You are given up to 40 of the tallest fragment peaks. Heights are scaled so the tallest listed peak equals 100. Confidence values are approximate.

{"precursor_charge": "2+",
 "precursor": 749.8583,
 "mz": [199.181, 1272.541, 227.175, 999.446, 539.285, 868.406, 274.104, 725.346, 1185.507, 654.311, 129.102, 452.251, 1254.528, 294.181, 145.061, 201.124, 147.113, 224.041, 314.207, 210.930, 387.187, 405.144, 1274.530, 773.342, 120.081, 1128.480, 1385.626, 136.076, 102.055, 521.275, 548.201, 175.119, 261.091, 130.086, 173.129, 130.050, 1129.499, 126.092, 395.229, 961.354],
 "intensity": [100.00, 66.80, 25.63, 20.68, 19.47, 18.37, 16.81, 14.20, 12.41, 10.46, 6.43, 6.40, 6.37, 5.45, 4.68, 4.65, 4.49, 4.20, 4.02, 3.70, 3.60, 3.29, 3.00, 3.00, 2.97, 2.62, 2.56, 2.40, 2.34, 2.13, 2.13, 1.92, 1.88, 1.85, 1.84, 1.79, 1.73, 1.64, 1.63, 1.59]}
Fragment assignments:
- immonium E, 102.055
- immonium F, 120.081
- y1-H2O, 129.102
- y1-NH3, 130.086
- int. SG, 145.061
- y1, 147.113
- int. IS-CO, 173.129
- a2, 199.181
- int. IS, 201.124
- b2, 227.175
- int. EM, 261.091
- int. SGE, 274.104
- y2, 294.181
- b3, 314.207
- int. ISGE, 387.187
- y3, 395.229
- int. SGEM, 405.144
- y4, 452.251
- y5-H2O, 521.275
- y5, 539.285
- y6, 654.311
- y7, 725.346
- y8, 868.406
- y9, 999.446
- y10, 1128.480
- y11, 1185.507
- y12-H2O, 1254.528
- y12, 1272.541
- y13, 1385.626
Leading candidate: IISGEME[+14.0157]ADSGTFK, 90%
PTMs: methylation on E7; Molecular formula: C64H103N15O24S; Share of listed intensity explained: 93%; Backbone bonds with an ion: 13 of 13; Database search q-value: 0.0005; Species: Bacillus subtilis; Residues whose order the peaks leave open: none

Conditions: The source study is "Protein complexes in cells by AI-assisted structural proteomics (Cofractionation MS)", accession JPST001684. Sample origin: Bacillus subtilis subsp. subtilis str. 168. The sample: strain: 168. The proteins were cleaved with trypsin. Instrument for these spectra: Q Exactive.